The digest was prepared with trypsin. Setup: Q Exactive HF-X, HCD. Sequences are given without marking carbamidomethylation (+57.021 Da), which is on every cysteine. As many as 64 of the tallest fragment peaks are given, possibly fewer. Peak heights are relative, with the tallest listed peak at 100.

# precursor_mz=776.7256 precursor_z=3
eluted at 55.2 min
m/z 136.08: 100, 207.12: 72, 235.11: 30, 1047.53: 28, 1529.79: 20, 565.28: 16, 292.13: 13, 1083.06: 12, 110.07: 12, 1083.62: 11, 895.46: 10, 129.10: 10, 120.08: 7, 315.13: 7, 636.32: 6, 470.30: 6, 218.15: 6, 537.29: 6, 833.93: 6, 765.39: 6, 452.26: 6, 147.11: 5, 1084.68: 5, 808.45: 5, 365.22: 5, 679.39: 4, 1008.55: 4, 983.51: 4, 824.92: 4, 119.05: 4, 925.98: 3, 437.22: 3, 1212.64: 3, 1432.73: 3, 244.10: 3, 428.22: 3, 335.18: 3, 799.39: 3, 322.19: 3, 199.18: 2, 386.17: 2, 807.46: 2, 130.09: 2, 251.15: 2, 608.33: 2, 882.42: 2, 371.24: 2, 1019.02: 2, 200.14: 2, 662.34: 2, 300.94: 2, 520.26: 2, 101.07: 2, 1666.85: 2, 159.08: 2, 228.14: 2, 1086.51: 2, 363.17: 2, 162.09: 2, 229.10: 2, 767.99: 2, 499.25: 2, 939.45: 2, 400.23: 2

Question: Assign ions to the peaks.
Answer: 110.07 = immonium H | 120.08 = immonium F | 129.10 = y1-18 | 130.09 = y1-17 | 136.08 = immonium Y | 147.11 = y1 | 200.14 = y2-18 | 207.12 = a2 | 218.15 = y2 | 228.14 = internal NL | 235.11 = b2 | 244.10 = internal EN | 251.15 = internal IH | 292.13 = b3 | 315.13 = internal AGAD | 322.19 = internal AIH | 335.18 = a4 | 363.17 = b4 | 365.22 = y3 | 437.22 = internal DAIH | 452.26 = y4 | 679.39 = y6 | 765.39 = y14^2+ | 799.39 = b8 | 824.92 = y15-18^2+ | 833.93 = y15^2+ | 882.42 = b17^2+ | 895.46 = y8 | 925.98 = y17^2+ | 983.51 = y18^2+ | 1008.55 = y9 | 1019.02 = y19^2+ | 1047.53 = y20^2+ | 1083.06 = y21^2+ | 1212.64 = y11 | 1432.73 = y13 | 1529.79 = y14 | 1666.85 = y15

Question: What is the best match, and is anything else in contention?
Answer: YAGADAIHPGYGFLSENLSFAK (99%)